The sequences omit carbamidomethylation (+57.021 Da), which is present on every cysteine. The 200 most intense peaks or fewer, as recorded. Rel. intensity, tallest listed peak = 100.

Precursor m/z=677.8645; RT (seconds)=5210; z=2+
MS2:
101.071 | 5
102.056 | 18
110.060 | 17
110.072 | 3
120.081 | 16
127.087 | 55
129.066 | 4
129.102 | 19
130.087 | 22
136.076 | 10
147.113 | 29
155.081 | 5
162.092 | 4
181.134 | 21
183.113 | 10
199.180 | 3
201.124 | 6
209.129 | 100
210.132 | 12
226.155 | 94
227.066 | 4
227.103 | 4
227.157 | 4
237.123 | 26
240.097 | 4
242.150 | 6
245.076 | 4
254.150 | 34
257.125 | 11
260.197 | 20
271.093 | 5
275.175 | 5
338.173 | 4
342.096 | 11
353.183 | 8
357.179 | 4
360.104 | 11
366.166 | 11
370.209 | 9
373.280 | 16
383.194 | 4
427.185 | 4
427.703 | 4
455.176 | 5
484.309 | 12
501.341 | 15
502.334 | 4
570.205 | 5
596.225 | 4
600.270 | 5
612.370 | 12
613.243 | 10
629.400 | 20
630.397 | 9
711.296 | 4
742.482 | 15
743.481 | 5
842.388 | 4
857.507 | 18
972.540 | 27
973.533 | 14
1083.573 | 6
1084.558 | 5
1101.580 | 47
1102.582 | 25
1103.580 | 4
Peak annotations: 101.07 is imm Q, 102.06 is imm E, 127.09 is a1, 129.10 is y1-18, 130.09 is y1-17, 147.11 is y1, 155.08 is b1, 226.16 is a2, 227.07 is internal ED-18, 227.16 is a2 isotope, 237.12 is b2-17, 242.15 is internal IQ, 245.08 is internal ED, 254.15 is b2, 257.13 is internal QQ, 260.20 is y2, 342.10 is internal EDD-18, 357.18 is internal DIQ, 360.10 is internal EDD, 366.17 is b3-17, 370.21 is internal IQQ, 373.28 is y3, 383.19 is b3, 484.31 is y4-17, 501.34 is y4, 596.23 is b5-17, 612.37 is y5-17, 613.24 is b5, 629.40 is y5, 742.48 is y6, 743.48 is y6 isotope, 857.51 is y7, 972.54 is y8, 1083.57 is y9-18, 1084.56 is y9-17, 1101.58 is y9, 1102.58 is y9 isotope, 1103.58 is y9 2nd isotope
Suggested sequence: [+26.0157]-QVEDDIQQLLK
Assignment confidence: moderate, 80%
Close rivals: none in contention
Observed mass: 1353.714 Da

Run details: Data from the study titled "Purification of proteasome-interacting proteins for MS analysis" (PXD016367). Organism: Homo sapiens. Digestion of the proteins employed trypsin. MS/MS on Q Exactive, fragmentation by HCD.